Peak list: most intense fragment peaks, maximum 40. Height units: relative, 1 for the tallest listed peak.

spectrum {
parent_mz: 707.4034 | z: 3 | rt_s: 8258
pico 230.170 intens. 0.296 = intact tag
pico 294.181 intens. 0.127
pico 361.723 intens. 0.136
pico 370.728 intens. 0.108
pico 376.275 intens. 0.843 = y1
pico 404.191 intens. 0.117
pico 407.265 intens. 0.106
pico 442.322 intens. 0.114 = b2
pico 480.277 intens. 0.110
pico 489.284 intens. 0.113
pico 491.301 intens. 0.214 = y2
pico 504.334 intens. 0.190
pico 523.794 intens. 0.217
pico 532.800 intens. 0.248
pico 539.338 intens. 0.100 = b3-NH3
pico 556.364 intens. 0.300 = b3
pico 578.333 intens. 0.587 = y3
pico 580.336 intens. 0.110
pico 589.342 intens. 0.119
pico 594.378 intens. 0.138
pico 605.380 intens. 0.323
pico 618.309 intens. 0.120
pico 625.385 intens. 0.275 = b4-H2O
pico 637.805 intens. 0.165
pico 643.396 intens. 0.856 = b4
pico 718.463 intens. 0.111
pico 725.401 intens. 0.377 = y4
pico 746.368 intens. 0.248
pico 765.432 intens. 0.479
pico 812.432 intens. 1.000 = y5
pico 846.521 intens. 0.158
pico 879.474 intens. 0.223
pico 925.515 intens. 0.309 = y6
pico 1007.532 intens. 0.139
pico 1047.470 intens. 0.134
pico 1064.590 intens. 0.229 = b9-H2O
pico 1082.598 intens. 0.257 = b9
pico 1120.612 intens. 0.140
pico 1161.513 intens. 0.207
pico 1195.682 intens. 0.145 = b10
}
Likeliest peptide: [TMT6plex]-VLNSPPGTSLISFSDK[TMT6plex] (prob. 99%)
Elemental formula: C90[13C]8H160N20[15N]2O29; Calculated monoisotopic mass: 2119.1931 Da; Error: -2.2 ppm; Matched intensity: 58%; Cleavages seen: 10 of 15; From protein: Alanine--glyoxylate aminotransferase (AGXT, P41689)
Another precursor seems to contribute: [TMT6plex]-IC[Carbamidomethyl]DQWDNLGALTQK[TMT6plex], 3+, precursor 707.38. Ions: y2 (504.33); y3 (605.38); b3 (618.31); y4 (718.46); b4 (746.37); y6 (846.52); b6 (1047.47); b7 (1161.51)

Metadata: Species sampled: Felis catus. Sample details: material: kidney cortex. Protease for the digest: trypsin. Measured on Orbitrap Fusion Lumos.